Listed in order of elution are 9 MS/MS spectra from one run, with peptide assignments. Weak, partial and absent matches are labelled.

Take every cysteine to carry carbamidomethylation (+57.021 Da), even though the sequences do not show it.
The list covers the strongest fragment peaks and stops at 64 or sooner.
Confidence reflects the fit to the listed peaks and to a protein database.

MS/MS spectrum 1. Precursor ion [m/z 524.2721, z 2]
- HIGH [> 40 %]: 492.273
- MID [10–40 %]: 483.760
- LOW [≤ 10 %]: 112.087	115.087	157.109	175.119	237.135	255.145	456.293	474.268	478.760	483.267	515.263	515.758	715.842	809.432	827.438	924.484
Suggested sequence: RASLGGSM[Oxidation]PR
Estimated confidence: weak
Ion assignments: 175.12 y1 +R, 157.11 y1-H2O, 255.15 y2-NH3, 827.44 y9-CH4SO, 809.43 b9-CH4SO, 492.27 parent-CH4SO++, 515.26 parent-H2O++, 515.76 parent-NH3++, 112.09 imm. R-NH3

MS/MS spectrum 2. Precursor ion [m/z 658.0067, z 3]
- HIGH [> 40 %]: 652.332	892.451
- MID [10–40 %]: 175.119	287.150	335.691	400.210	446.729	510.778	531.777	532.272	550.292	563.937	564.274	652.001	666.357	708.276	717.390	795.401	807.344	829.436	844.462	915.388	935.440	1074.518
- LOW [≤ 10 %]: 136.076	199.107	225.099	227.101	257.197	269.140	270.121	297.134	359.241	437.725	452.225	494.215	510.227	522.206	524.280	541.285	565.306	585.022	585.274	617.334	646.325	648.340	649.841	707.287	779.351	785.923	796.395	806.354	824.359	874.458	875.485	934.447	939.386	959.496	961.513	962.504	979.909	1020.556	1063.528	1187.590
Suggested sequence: QWSHGEVKKPETINYR
Estimated confidence: very strong
PTMs: none; Explained intensity: 65%
Ion assignments: 175.12 y1 +R, 452.23 y3 +NY, 565.31 y4 +I, 666.36 y5 +T, 795.40 y6 +E, 892.45 y7 +P, 446.73 y7++, 1020.56 y8 +K, 510.78 y8++, 717.39 y12++, 785.92 y13++ +H, 524.28 y13+++, 829.44 y14++ +S, 270.12 b4++, 648.34 y5-H2O, 437.73 y7-H2O++, 297.13 b2-H2O, 522.21 b4-NH3, 707.29 b6-H2O, 708.28 b6-NH3, 806.35 b7-H2O, 807.34 b7-NH3, 934.45 b8-H2O, 935.44 b8-NH3, 1063.53 b9-NH3, 531.78 b9-H2O++, 532.27 b9-NH3++, 287.15 a2, 652.00 parent-H2O+++, 652.33 parent-NH3+++, 199.11 internal PE-CO, 225.10 internal SH, 227.10 internal PE, 257.20 internal KK, 136.08 imm. Y
Apparently also in the isolation window: KLDDGAVQVTNR, charge 2, m/z 658.35; its peaks: 617.33 y5, 844.46 y8, 959.50 y9, 1074.52 y10

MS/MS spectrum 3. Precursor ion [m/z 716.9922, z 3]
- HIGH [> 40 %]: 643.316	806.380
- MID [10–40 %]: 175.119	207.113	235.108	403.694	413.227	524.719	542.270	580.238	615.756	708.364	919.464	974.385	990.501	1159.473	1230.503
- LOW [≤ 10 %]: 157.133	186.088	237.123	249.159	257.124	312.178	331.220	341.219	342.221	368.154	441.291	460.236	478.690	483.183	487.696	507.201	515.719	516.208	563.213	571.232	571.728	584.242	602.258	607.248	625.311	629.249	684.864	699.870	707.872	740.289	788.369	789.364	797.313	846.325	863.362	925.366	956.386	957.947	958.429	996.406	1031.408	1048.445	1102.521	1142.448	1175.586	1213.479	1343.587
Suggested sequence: AYTEHDEQGQAIYTETHR
Estimated confidence: very strong
PTMs: none; Explained intensity: 76%
Ion assignments: 175.12 y1 +R, 312.18 y2 +H, 413.23 y3 +T, 542.27 y4 +E, 643.32 y5 +T, 806.38 y6 +Y, 403.69 y6++, 919.46 y7 +I, 460.24 y7++, 990.50 y8 +A, 1175.59 y10 +GQ, 235.11 b2 +AY, 602.26 b5 +TEH, 846.33 b7 +DE, 974.39 b8 +Q, 487.70 b8++, 1031.41 b9 +G, 516.21 b9++, 1159.47 b10 +Q, 580.24 b10++, 1230.50 b11 +A, 615.76 b11++, 1343.59 b12 +I, 625.31 y5-H2O, 788.37 y6-H2O, 584.24 b5-H2O, 478.69 b8-H2O++, 507.20 b9-H2O++, 1142.45 b10-NH3, 571.23 b10-H2O++, 571.73 b10-NH3++, 1213.48 b11-NH3, 186.09 internal QG, 257.12 internal GQA, 368.15 internal TEH, 483.18 internal TEHD

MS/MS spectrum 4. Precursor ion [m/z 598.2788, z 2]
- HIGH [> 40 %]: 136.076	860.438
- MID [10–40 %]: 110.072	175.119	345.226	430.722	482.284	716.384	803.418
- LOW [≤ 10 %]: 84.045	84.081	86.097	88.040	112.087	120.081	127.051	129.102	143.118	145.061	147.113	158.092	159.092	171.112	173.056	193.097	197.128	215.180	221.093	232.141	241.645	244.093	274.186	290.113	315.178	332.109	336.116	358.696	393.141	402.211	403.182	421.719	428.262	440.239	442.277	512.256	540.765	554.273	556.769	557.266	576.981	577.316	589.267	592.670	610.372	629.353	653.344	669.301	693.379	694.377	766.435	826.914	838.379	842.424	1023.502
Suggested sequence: DGYGSSFHAVR
Estimated confidence: very strong
PTMs: none; Explained intensity: 80%
Ion assignments: 175.12 y1 +R, 274.19 y2 +V, 345.23 y3 +A, 482.28 y4 +H, 629.35 y5 +F, 315.18 y5++, 716.38 y6 +S, 358.70 y6++, 803.42 y7 +S, 402.21 y7++, 860.44 y8 +G, 430.72 y8++, 1023.50 y9 +Y, 512.26 y9++, 540.77 y10++ +G, 173.06 b2 +DG, 336.12 b3 +Y, 393.14 b4 +G, 158.09 y1-NH3, 842.42 y8-H2O, 421.72 y8-H2O++, 88.04 a1, 145.06 a2, 589.27 parent-H2O++, 143.12 internal AV-CO, 171.11 internal AV, 193.10 internal GY-CO, 221.09 internal GY, 110.07 imm. H, 112.09 imm. R-NH3, 120.08 imm. F, 136.08 imm. Y

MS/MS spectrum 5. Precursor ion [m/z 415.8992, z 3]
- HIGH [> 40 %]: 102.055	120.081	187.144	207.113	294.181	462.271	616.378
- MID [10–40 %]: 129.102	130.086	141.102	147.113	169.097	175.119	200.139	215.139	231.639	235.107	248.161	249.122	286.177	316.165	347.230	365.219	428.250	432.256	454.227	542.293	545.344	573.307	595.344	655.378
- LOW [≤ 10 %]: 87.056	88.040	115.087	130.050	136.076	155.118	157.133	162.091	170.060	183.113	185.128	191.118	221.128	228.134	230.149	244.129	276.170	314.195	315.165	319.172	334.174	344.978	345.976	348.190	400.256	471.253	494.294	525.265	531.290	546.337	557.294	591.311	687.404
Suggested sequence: LNIGTGVETSVR
Estimated confidence: strong
PTMs: none; Explained intensity: 23%
Ion assignments: 175.12 y1 +R, 462.27 y4 +TSV, 231.64 y4++, 591.31 y5 +E, 228.13 b2 +LN, 655.38 b7, 573.31 y5-H2O, 200.14 a2, 87.06 imm. N, 102.06 imm. E

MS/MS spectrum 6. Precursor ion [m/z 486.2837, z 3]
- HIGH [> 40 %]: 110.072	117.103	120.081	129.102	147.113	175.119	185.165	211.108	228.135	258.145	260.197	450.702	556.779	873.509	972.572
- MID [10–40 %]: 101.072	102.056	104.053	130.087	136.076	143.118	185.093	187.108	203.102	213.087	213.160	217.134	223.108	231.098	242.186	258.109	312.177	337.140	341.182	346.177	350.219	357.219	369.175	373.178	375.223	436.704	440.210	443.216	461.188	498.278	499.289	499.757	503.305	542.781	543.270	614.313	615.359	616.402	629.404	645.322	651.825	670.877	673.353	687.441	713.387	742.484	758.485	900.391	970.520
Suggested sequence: VQSGIVDAALKDLK
Estimated confidence: very strong
PTMs: none; Explained intensity: 35%
Ion assignments: 147.11 y1 +K, 260.20 y2 +L, 375.22 y3 +D, 616.40 y5 +LK, 687.44 y6 +A, 758.49 y7 +A, 873.51 y8 +D, 972.57 y9 +V, 615.36 y12++ +SGI, 228.14 b2 +VQ, 129.10 y1-H2O, 130.09 y1-NH3, 242.19 y2-H2O, 670.88 y13-NH3++, 211.11 b2-NH3, 258.11 internal DAA, 258.15 internal SGI, 101.07 imm. Q

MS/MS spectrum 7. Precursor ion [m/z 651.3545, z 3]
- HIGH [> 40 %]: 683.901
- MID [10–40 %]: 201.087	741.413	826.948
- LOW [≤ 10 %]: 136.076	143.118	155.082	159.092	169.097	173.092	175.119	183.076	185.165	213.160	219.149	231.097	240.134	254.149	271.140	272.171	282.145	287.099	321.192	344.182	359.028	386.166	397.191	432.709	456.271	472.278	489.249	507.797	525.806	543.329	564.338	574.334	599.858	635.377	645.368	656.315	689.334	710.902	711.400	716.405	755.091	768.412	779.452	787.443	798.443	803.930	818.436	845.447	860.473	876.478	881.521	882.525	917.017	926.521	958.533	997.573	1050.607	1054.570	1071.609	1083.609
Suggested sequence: EAVGNDPAALAFPRPLTGR
Estimated confidence: strong
PTMs: none; Explained intensity: 62%
Ion assignments: 175.12 y1 +R, 543.33 y5, 472.28 y8++ +FPR, 507.80 y9++ +A, 564.34 y10++ +L, 599.86 y11++ +A, 635.38 y12++ +A, 683.90 y13++ +P, 741.41 y14++ +D, 798.44 y15++ +N, 826.95 y16++ +G, 876.48 y17++ +V, 201.09 b2 +EA, 779.45 y7-NH3, 926.52 y8-NH3, 818.44 y16-NH3++, 183.08 b2-H2O, 282.15 b3-H2O, 173.09 a2, 169.10 internal PA, 240.13 internal PAA, 271.14 internal VGN, 287.10 internal GND, 386.17 internal VGND

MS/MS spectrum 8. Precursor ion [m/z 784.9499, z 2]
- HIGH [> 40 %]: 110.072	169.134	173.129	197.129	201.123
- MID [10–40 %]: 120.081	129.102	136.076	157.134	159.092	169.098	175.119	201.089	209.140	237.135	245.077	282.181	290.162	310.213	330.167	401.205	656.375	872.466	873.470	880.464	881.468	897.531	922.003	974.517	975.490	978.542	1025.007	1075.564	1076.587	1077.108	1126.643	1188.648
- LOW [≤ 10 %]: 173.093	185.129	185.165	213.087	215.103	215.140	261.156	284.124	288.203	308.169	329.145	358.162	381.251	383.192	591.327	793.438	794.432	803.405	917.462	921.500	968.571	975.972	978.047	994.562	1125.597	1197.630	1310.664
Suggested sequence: LAPVLTTADLAELNK
Estimated confidence: strong
PTMs: none; Explained intensity: 15%
Ion assignments: 261.16 y2 +NK, 873.47 y8, 974.52 y9 +T, 1075.56 y10 +T, 1188.65 y11 +L, 185.13 b2 +LA, 282.18 b3 +P, 381.25 b4 +V, 129.10 y1-H2O, 157.13 a2

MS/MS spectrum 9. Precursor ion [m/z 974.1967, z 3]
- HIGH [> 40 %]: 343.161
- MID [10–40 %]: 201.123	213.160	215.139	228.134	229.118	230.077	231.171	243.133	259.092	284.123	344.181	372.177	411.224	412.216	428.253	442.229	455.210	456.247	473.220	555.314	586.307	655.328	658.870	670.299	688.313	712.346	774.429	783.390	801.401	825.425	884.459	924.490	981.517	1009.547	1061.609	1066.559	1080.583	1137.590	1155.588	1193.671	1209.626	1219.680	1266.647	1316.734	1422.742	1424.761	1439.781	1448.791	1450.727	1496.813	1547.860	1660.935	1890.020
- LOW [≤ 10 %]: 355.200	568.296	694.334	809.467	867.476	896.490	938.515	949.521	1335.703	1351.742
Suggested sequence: TLEELSGAPVSAIGVGPGRDQTLVINDLV
Estimated confidence: strong
PTMs: none; Explained intensity: 46%
Ion assignments: 231.17 y2 +LV, 1439.78 y13, 1496.81 y14 +G, 215.14 b2 +TL, 344.18 b3 +E, 473.22 b4 +E, 586.31 b5 +L, 801.40 b8 +SGA, 1155.59 b12, 1424.76 b15 +IGV, 896.49 b19++, 213.16 y2-H2O, 442.23 y4-H2O, 555.31 y5-H2O, 1422.74 y13-NH3, 455.21 b4-H2O, 568.30 b5-H2O, 655.33 b6-H2O, 712.35 b7-H2O, 783.39 b8-H2O, 1137.59 b12-H2O, 343.16 internal IND, 355.20 internal APVS, 372.18 internal LEE, 456.25 internal INDL

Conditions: Species: Frankia alni ACN14a. Recorded for this sample: strain: ACN14a. The protein sample was treated with trypsin for digestion. Acquisition was done on Q Exactive.